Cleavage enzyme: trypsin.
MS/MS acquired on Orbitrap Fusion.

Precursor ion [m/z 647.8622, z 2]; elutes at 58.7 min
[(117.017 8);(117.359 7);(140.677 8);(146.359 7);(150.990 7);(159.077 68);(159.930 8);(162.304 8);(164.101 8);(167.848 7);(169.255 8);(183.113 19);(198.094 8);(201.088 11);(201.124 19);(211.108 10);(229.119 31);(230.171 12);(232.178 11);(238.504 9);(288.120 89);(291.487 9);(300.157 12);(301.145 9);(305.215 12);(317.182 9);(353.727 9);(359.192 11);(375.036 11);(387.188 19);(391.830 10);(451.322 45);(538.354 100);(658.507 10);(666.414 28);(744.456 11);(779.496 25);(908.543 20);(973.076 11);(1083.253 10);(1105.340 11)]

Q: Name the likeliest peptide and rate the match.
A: SAEVELQSK(+304.21)
Chance of being right: 99%

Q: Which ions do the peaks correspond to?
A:
159.077,b2
201.088,AE internal
201.124,EV-CO internal
211.108,EV-H2O internal
229.119,EV internal
288.120,b3
300.157,AEV internal
305.215,intact tag
359.192,a4
387.188,b4
451.322,y1
538.354,y2
666.414,y3
779.496,y4
908.543,y5

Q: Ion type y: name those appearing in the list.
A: y1, y2, y3, y4 and y5.

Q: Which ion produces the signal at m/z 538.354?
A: Ion y2 is the peak at m/z 538.354: the last 2 residues (SK), charge 1+.